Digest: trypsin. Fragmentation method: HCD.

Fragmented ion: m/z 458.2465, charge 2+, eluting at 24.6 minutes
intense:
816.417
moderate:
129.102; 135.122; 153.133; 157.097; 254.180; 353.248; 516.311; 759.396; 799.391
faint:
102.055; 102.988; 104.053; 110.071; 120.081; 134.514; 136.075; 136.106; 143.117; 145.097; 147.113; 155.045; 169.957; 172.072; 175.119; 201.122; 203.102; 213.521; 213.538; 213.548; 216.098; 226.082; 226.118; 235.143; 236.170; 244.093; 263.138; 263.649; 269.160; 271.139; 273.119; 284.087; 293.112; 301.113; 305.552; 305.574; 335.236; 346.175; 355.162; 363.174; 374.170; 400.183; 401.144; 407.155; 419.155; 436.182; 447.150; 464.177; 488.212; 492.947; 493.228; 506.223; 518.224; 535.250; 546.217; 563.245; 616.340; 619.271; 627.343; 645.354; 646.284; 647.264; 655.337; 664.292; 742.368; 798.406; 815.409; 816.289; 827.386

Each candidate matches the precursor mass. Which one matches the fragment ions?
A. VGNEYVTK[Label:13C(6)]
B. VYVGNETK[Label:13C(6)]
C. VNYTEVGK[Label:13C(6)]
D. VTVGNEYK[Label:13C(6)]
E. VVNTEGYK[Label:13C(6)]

Choose A, VGNEYVTK[Label:13C(6)]. How many b and y ions does each candidate match? 11 for A, 4 for B, 2 for C, 3 for D and 2 for E.

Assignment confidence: firm, 99%
Fragment ions:
y7: 816.42
y2: 254.18
b2: 157.10
y6: 759.40
a2: 129.10
y4: 516.31
y3: 353.25
y1-H2O: 135.12
y1: 153.13
y7-NH3: 799.39
internal NEY: 407.16
internal GNEY: 464.18
imm(Y): 136.08
internal GNE: 301.11
y5: 645.35
y1-NH3: 136.11
b5: 563.25
y2-H2O: 236.17
internal NE: 244.09
internal GN: 172.07
b5-NH3: 546.22
y7-H2O: 798.41
b3: 271.14
internal EY: 293.11
a5: 535.25
y6-NH3: 742.37
b4: 400.18
y5-H2O: 627.34
internal YV-CO: 235.14
imm(E): 102.06
internal NEYV: 506.22
internal VT: 201.12
internal NE-H2O: 226.08
internal NE-CO: 216.10
internal YV: 263.14
internal EYVT: 493.23
y3-H2O: 335.24